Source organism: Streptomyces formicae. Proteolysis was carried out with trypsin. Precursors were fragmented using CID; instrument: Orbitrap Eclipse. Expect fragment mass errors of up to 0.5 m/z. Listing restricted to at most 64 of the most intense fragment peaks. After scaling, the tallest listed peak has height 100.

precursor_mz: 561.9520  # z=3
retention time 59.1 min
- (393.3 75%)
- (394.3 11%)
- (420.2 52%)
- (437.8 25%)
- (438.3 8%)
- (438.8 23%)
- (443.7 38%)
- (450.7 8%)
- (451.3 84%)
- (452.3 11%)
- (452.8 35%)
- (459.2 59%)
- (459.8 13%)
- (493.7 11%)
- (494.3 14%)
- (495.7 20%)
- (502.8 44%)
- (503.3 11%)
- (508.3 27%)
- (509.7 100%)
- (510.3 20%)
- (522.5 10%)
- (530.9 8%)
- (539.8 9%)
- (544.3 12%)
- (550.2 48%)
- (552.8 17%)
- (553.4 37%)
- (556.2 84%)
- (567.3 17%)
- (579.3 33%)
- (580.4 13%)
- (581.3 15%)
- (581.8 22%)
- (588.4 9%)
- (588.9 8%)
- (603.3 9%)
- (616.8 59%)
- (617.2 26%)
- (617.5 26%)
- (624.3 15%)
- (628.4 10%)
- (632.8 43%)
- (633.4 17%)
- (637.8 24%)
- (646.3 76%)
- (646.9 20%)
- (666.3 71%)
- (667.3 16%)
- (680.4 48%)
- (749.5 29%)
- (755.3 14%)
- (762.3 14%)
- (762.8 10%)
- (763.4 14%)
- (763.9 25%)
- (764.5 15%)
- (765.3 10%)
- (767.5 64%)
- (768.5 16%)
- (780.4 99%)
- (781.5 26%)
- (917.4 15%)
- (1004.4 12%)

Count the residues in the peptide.
Length: 12 residues.

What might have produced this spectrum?
1) [TMTpro]-DFISHNSADFAR: secure

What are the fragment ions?
y3 at 393.3 | y3 isotope at 394.3 | b1 at 420.2 | b5^2 at 452.8 | y8^2 at 459.2 | y9^2 at 502.8 | y4 at 508.3 | b6^2 at 509.7 | b7^2 at 553.4 | prec-18^3 at 556.2 | b2 at 567.3 | y5 at 579.3 | y5 isotope at 580.4 | b8^2 at 588.9 | y11^2 at 632.8 | b9^2 at 646.3 | y6 at 666.3 | y6 isotope at 667.3 | b3 at 680.4 | b4-18 at 749.5 | b11^2 at 755.3 | b4 at 767.5 | b4 isotope at 768.5 | y7 at 780.4 | y7 isotope at 781.5 | y8 at 917.4 | y9 at 1004.4

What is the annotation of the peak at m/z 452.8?
m/z 452.8 is labelled b5^2, which refers to the first 5 residues (DFISH), charge 2+.